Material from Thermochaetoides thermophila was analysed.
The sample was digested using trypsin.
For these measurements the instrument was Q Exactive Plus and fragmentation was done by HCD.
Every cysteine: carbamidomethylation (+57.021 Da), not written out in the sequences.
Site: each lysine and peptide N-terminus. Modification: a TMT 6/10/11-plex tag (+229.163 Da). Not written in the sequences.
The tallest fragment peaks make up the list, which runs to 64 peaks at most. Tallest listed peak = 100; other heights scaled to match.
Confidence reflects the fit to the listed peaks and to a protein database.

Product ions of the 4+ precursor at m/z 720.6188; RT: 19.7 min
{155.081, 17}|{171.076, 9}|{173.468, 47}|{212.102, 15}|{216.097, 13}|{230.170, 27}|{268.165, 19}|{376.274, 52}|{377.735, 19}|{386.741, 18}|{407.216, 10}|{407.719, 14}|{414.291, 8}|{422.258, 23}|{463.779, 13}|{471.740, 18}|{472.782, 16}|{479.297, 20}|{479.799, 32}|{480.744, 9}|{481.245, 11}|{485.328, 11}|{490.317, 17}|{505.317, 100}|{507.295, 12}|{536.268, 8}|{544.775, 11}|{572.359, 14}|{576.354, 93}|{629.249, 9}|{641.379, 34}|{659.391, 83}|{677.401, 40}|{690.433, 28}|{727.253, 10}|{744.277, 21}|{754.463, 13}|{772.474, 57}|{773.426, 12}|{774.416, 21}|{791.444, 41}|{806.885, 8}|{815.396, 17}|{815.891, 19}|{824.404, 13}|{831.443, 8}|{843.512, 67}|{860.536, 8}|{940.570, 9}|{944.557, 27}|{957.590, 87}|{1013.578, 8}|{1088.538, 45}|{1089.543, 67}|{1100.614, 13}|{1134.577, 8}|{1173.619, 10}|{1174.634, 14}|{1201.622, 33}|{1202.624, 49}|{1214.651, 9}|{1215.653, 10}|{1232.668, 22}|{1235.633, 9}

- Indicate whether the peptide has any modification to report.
  No modifications to list.

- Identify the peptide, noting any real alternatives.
  LAASSLATSSNPNSNTDDLNTAEK
Conf.: very strong, 99%

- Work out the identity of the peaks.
  y1 376.27
y2 505.32
y3 576.35
y4 677.40
y5 791.44
y8 1134.58
y9 1235.63
y13++ 824.40
b2 414.29
b3 485.33
b4 572.36
b5 659.39
b6 772.47
b7 843.51
b8 944.56
b11 1232.67
y5-NH3 774.42
y13-H2O++ 815.40
y13-NH3++ 815.89
b5-H2O 641.38
b6-H2O 754.46
b9-H2O 1013.58
b10-H2O 1100.61
b11-H2O 1214.65
int(NP) 212.10
int(NT) 216.10
int(PNSNTD) 629.25
cleaved tag 230.17
b11-H2O isotope 1215.65